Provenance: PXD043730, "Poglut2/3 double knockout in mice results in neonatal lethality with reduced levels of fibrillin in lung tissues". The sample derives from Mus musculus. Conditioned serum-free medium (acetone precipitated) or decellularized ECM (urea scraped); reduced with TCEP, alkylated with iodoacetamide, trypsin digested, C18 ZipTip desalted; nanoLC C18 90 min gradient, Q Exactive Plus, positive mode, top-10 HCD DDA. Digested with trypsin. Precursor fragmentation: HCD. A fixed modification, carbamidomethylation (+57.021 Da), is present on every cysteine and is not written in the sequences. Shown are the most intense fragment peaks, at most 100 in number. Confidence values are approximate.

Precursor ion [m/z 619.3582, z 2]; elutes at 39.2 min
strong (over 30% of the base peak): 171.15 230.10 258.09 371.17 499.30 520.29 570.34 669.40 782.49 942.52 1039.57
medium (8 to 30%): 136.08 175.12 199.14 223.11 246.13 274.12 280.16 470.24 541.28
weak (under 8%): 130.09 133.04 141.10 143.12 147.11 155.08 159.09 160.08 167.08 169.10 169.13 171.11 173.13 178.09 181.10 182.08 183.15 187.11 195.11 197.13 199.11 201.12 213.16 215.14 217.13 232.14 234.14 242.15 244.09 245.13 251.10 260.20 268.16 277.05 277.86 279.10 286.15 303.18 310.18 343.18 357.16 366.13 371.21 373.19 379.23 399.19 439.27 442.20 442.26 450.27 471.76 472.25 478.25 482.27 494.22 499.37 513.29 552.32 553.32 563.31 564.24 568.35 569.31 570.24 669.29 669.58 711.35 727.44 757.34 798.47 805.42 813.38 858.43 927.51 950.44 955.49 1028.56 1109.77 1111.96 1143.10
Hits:
* VVPCLVAPVAGR - confident, 99%
Elemental formula: C55H96N16O14S
Calculated monoisotopic mass: 1236.7013 Da
Precursor error: +0.5 ppm
Backbone bonds with an ion: 9 of 11
Protein match: Filamin-B (Flnb, Q80X90)
Residues: 988-999
Residues the ladder does not order: P8-V9
Annotated peaks:
  175.12 y1
  232.14 y2
  303.18 y3
  499.30 y5
  570.34 y6
  669.40 y7
  782.49 y8
  942.52 y9
  471.76 y9++
  1039.57 y10
  520.29 y10++
  199.14 b2
  569.31 b5
  286.15 y3-NH3
  482.27 y5-NH3
  171.15 a2
  141.10 int AP-CO
  143.12 int VA-CO
  169.10 int AP
  169.13 int VP-CO
  171.11 int VA
  197.13 int VP
  213.16 int LV
  230.10 int PC-CO
  246.13 int CL-CO
  258.09 int PC
  268.16 int VAP
  274.12 int CL
  357.16 int VPC
  371.17 int PCL
  373.19 int CLV
  470.24 int VPCL
  541.28 int PCLVA
  133.04 imm. C(cam)